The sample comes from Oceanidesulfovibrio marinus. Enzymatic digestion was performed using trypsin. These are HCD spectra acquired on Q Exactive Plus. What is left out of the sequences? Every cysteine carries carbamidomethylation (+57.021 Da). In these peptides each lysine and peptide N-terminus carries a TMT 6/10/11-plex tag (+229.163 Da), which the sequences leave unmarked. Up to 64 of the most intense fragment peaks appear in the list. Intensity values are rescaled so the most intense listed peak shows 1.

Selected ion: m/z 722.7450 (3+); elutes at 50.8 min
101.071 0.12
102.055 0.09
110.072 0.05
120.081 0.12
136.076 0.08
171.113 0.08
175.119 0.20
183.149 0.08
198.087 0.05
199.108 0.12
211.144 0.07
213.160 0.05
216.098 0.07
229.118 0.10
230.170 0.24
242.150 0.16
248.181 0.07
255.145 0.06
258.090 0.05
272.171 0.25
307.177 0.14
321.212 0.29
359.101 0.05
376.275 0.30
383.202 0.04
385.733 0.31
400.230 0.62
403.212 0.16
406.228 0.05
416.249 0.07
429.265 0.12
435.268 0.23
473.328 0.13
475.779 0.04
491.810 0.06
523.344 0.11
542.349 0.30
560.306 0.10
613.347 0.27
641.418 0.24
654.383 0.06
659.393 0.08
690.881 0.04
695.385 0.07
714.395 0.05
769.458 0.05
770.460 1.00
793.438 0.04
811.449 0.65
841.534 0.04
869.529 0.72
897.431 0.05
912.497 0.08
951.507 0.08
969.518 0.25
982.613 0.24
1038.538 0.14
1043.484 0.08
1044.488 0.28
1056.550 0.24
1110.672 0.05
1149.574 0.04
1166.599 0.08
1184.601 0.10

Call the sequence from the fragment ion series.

With m/z 722.7450 and charge 3+, the precursor has a neutral mass of 2165.213 Da.

y ladder, starting at 19.018 for water plus a proton, read from the C-terminus:
y1 175.119: +156.101 = R
y2 272.171: +97.052 = P
y3 403.212: +131.041 = M
y5 613.347: +210.135 = possibly L/I + P (order not shown)
y6 714.395: +101.048 = T
y7 811.449: +97.054 = P
y8 912.497: +101.048 = T
y9 969.518: +57.021 = G
y10 1056.550: +87.032 = S
y11 1184.601: +128.051 = Q
Remaining mass between the last y ion and MH+: 981.62 = a gap, left open

b series, N-terminal end first, starting from the mass of a proton (1.007):
b2 429.265: +428.258 = possibly A + Q, after taking off the terminal +229.16 (order not shown)
b3 542.349: +113.084 = L/I
b4 641.418: +99.069 = V
b5 770.460: +129.042 = E
b6 869.529: +99.069 = V
b7 982.613: +113.084 = L/I
b8 1110.672: +128.059 = Q

From these steps alone: [428.258 Da]LVEVLQSGTPT[210.135 Da]MPR. Leu and Ile weigh the same, so both are written L.

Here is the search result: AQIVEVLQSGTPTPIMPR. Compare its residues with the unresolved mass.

428.258 = (+229.16)-AQ (calculated 428.259)
210.135 = PI (calculated 210.137)
Calculated mass 2165.208 Da; observed 2165.213 Da.

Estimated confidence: secure
Peak assignments:
175.12: y(1)+ +R
272.17: y(2)+ +P
403.21: y(3)+ +M
613.35: y(5)+ +PI
307.18: y(5)++
714.40: y(6)+ +T
811.45: y(7)+ +P
406.23: y(7)++
912.50: y(8)+ +T
969.52: y(9)+ +G
1056.55: y(10)+ +S
1184.60: y(11)+ +Q
429.27: b(2)+ +AQ
542.35: b(3)+ +I
641.42: b(4)+ +V
770.46: b(5)+ +E
869.53: b(6)+ +V
982.61: b(7)+ +L
1110.67: b(8)+ +Q
255.15: y(2)-NH3+
793.44: y(7)-H2O+
951.51: y(9)-H2O+
1038.54: y(10)-H2O+
1166.60: y(11)-H2O+
841.53: a(6)+
171.11: int. TP-CO
183.15: int. PI-CO
198.09: int. QS-H2O
199.11: int. TP
211.14: int. PI
213.16: int. IV
216.10: int. QS
229.12: int. VE
242.15: int. QI
101.07: imm Q
102.06: imm E
230.17: intact tag